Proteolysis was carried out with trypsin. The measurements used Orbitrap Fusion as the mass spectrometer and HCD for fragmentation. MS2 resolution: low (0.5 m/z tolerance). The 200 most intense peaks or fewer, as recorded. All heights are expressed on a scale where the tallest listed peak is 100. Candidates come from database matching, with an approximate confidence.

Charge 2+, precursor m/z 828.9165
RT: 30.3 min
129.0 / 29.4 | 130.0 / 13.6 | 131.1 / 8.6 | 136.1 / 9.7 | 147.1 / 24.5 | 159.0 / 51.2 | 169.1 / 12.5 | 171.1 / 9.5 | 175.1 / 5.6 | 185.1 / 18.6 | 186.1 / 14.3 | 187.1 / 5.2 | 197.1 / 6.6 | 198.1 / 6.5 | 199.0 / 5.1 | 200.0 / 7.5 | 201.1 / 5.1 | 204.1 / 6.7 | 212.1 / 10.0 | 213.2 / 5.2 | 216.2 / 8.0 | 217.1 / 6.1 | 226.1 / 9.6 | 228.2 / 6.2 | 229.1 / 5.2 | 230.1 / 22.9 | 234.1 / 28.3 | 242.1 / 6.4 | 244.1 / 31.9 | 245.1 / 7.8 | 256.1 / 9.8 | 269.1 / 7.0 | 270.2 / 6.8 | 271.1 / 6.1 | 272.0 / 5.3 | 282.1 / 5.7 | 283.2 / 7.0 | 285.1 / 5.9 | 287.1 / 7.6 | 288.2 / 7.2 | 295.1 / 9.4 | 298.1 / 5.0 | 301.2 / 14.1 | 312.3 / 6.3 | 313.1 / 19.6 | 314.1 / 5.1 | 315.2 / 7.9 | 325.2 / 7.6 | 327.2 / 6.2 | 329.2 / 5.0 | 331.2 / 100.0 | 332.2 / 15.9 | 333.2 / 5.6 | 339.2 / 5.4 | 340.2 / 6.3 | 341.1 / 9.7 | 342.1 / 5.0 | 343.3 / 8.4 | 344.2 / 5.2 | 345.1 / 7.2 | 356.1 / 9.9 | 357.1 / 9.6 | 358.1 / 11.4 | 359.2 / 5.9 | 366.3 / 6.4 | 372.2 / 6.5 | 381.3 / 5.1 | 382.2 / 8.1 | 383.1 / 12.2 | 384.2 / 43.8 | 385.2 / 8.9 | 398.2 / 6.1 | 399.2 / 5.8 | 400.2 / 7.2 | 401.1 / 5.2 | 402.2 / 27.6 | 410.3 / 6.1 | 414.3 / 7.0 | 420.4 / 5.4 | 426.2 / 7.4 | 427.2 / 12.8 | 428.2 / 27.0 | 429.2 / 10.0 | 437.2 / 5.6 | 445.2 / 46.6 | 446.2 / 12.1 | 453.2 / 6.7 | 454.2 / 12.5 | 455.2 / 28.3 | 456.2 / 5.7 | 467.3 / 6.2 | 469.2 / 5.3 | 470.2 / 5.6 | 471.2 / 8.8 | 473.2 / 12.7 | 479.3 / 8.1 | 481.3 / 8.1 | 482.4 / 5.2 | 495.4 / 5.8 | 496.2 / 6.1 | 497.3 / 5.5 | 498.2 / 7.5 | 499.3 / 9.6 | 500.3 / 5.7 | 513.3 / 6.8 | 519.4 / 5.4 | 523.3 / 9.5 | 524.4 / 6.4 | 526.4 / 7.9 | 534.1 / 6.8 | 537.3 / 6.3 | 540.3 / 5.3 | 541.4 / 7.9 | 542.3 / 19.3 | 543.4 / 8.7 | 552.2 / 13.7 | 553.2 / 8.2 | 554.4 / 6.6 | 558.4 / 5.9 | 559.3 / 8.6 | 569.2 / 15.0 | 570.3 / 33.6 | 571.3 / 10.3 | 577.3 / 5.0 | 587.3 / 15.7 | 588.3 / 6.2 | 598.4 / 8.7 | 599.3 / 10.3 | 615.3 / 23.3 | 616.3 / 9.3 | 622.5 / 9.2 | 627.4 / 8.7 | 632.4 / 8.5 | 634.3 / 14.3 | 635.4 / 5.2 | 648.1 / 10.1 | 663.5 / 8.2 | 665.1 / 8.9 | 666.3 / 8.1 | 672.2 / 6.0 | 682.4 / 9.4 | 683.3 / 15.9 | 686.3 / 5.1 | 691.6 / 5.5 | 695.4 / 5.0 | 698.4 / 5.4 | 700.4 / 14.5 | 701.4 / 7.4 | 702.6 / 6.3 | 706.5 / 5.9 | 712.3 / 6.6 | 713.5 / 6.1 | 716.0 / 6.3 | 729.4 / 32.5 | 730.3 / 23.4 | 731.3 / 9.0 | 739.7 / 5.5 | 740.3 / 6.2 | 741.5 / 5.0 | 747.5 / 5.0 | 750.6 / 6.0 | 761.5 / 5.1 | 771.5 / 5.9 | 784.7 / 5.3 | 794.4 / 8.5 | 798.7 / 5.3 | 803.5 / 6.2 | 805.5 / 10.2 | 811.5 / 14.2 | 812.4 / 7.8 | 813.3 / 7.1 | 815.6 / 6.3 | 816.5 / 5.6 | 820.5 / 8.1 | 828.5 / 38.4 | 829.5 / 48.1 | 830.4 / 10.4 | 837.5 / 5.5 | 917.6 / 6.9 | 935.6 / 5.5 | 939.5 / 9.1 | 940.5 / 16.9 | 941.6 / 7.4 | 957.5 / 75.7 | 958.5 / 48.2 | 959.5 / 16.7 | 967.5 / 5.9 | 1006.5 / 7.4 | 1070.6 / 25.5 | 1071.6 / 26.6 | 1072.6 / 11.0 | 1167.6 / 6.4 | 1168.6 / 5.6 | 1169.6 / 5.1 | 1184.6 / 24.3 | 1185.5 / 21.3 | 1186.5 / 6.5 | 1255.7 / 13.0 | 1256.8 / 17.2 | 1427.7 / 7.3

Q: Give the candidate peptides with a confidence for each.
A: TGAGDANIEVNGLNPSK, very high

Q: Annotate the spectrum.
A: 147.1 is y1 | 159.0 is b2 | 212.1 is b3-18 | 230.1 is b3 | 234.1 is y2 | 269.1 is b4-18 | 287.1 is b4 | 331.2 is y3 | 384.2 is b5-18 | 385.2 is b5-18+i | 402.2 is b5 | 427.2 is y4-18 | 428.2 is y4-17 | 429.2 is y4-17+i | 445.2 is y4 | 446.2 is y4+i | 455.2 is b6-18 | 456.2 is b6-18+i | 473.2 is b6 | 479.3 is y9(2+) | 540.3 is y5-18 | 558.4 is y5 | 559.3 is a7 | 569.2 is b7-18 | 570.3 is b7-17 | 571.3 is b7-17+i | 587.3 is b7 | 588.3 is b7+i | 598.4 is y6-17 | 615.3 is y6 | 616.3 is y6+i | 682.4 is b8-18 | 683.3 is b8-17 | 700.4 is b8 | 701.4 is b8+i | 729.4 is y7 | 957.5 is y9 | 958.5 is y9+i | 1070.6 is y10 | 1167.6 is y11-17 | 1168.6 is y11-17+i | 1184.6 is y11 | 1185.5 is y11+i | 1255.7 is y12 | 1427.7 is y14

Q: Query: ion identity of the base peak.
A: mz=331.2; ion=y3; description=the last 3 residues (PSK), charge 1+

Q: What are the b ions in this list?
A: b2, b3, b4, b5, b6, b7 and b8.